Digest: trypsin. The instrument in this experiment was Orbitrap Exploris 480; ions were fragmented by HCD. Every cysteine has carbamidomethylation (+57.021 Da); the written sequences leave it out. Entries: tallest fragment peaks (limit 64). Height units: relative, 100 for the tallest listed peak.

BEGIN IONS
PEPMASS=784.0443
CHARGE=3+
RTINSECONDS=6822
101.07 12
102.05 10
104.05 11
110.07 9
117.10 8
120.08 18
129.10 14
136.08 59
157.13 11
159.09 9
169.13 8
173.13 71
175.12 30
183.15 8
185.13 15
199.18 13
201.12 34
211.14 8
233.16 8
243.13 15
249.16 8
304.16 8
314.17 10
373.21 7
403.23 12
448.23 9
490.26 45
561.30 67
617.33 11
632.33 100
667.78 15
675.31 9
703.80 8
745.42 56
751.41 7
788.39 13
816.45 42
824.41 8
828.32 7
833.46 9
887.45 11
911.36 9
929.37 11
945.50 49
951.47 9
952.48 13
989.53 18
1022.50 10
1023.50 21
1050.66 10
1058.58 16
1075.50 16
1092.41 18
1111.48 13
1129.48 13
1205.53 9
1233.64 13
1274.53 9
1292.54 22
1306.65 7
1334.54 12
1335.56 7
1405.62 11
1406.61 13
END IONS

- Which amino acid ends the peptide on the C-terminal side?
  Arginine, R.

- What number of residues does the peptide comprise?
  It has 21 residues.

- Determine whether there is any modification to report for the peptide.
  None to report.

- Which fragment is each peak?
  175.12 → y1+ +R
304.16 → y2+ +E
403.23 → y3+ +V
490.26 → y4+ +S
561.30 → y5+ +A
632.33 → y6+ +A
745.42 → y7+ +L
373.21 → y7++
816.45 → y8+ +A
945.50 → y9+ +E
1058.58 → y10+ +I
1075.50 → y19++
201.12 → b2+ +TV
1129.48 → b10+
1292.54 → b11+ +Y
1405.62 → b12+ +I
1274.53 → b11-H2O+
173.13 → a2+
157.13 → int AL-CO
185.13 → int AL
243.13 → int IE
314.17 → int IEA
102.05 → immonium E
110.07 → immonium H
136.08 → immonium Y

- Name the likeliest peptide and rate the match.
  TVPAYHDDETYIEALAASVER
Match confidence: 99%

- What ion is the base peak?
  It is y6+ at m/z 632.33: the last 6 residues (AASVER), charge 1+.

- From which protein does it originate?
  Ferrochelatase (hemH, Q1MBW8, Rhizobium johnstonii), residues 177 to 197 (other genes whose proteins hold it: 1).

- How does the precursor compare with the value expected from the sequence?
  theoretical_mz=784.0448; error=-0.6 ppm.

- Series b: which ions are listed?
  b2, b10, b11 and b12.